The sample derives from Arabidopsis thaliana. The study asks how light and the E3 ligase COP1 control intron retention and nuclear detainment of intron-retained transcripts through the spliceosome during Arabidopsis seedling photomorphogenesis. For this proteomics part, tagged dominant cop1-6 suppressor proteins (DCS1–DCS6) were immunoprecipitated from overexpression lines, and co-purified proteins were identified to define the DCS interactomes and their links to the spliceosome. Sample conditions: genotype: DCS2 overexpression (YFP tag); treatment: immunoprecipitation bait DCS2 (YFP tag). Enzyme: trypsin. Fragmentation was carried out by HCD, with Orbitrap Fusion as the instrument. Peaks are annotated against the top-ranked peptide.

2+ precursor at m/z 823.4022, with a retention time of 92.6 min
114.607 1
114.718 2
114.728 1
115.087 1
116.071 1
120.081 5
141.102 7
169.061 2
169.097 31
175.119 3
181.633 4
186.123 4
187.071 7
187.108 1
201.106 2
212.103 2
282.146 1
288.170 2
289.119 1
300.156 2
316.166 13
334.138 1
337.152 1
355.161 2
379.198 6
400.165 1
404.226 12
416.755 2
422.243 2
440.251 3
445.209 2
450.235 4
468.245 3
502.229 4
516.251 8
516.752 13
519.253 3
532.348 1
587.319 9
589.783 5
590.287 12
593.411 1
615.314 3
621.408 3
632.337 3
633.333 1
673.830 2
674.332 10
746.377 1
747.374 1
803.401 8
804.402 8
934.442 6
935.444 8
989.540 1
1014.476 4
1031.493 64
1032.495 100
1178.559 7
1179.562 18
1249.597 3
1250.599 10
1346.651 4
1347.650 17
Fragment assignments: 1031.493 = y9 | 316.166 = internal PAF | 404.226 = y3 | 587.319 = a6 | 804.402 = y7 isotope | 516.251 = y9^2+ | 803.401 = y7 | 187.071 = b2 | 1178.559 = y10 | 934.442 = y8 | 379.198 = b4-18 | 589.783 = y10^2+ | 120.081 = Imm-F | 450.235 = b5-18 | 1014.476 = b10 | 502.229 = y4-17 | 1346.651 = y12 | 1249.597 = y11 | 519.253 = y4 | 175.119 = y1 | 615.314 = b6 | 440.251 = a5 | 468.245 = b5 | 632.337 = y5 | 300.156 = b3 | 673.830 = y12^2+ | 169.061 = b2-18 | 746.377 = y6 | 400.165 = internal PMGN | 282.146 = b3-18
Peptide: EGLPAFPMGNIDQTR (confident)
Mods: none
Molecular formula: C71H112N20O23S
Calculated monoisotopic mass: 1644.7930 Da
Intensity explained: 43%
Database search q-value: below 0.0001
Protein match: Ketol-acid reductoisomerase, chloroplastic (At3g58610, Q05758)
Position in protein: 420-434
Precursor neutral mass: 1644.790 Da